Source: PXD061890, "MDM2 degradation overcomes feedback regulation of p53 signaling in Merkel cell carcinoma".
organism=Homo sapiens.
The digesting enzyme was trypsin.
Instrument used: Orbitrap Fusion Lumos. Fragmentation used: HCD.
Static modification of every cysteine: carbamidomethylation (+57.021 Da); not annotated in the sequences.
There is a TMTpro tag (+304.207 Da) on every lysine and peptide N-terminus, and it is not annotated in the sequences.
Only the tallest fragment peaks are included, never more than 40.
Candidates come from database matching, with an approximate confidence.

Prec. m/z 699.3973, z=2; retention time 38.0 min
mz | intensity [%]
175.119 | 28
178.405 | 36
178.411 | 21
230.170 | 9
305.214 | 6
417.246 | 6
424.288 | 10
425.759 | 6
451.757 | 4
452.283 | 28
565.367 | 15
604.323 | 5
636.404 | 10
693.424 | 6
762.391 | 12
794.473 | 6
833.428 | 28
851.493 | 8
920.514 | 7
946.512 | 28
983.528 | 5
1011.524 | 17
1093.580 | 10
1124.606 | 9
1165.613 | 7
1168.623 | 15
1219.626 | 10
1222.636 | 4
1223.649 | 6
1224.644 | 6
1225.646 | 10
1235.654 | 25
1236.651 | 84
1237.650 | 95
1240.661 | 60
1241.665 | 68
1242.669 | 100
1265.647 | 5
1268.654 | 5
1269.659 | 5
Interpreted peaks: 175.119 y1 | 604.323 y5 | 762.391 y7 | 833.428 y8 | 946.512 y9 | 452.283 b1 | 565.367 b2 | 636.404 b3 | 693.424 b4 | 794.473 b5 | 851.493 b6 | 1011.524 b7 | 1124.606 b8 | 424.288 a1 | 983.528 a7 | 305.214 cleaved tag
Best hit: FIAGTGCLVR (99%)
Modified residues: only the fixed ones | Elemental formula: C56[13C]7H105N15[15N]2O16S | Theoretical neutral mass: 1396.7821 Da | Mass error: -1.5 ppm | Matched intensity: 27% | Cleavages seen: 9 of 9 | Organism: Homo sapiens | Residues the ladder does not order: none